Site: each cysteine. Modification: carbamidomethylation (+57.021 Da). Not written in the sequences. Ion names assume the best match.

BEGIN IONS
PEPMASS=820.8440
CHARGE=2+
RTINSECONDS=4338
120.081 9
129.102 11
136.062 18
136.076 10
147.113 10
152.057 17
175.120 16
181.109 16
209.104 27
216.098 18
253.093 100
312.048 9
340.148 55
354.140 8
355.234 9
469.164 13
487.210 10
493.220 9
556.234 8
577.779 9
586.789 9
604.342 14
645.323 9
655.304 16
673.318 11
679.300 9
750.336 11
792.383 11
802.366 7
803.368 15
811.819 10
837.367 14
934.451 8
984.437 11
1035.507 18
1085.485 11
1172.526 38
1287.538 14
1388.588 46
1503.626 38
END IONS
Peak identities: 175.120 y1 +R, 493.220 y4 +CTG, 679.300 y5 +W, 750.336 y6 +A, 837.367 y7 +S, 984.437 y8 +F, 1085.485 y9 +T, 1172.526 y10 +S, 1287.538 y11 +D, 1388.588 y12 +T, 1503.626 y13 +D, 253.093 b2 +HD, 354.140 b3 +T, 469.164 b4 +D, 120.081 Imm-F
Interpretation: HDTDSTFSAWCTGR
ID confidence: 0.99
Theoretical neutral mass: 1639.6685 Da
Error: +3.0 ppm
Intensity explained: 49%
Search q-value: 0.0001
Species: Caenorhabditis elegans

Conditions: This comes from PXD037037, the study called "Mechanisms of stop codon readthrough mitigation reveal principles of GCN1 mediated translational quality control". The study covers Caenorhabditis elegans and Homo sapiens. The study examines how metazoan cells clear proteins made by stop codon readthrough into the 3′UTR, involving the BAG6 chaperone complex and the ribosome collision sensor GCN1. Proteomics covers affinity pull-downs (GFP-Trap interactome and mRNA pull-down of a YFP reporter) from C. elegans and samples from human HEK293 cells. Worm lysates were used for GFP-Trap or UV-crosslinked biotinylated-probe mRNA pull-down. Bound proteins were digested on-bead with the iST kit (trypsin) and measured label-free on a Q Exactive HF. Digest: trypsin. Data were collected with HCD fragmentation on Q Exactive HF.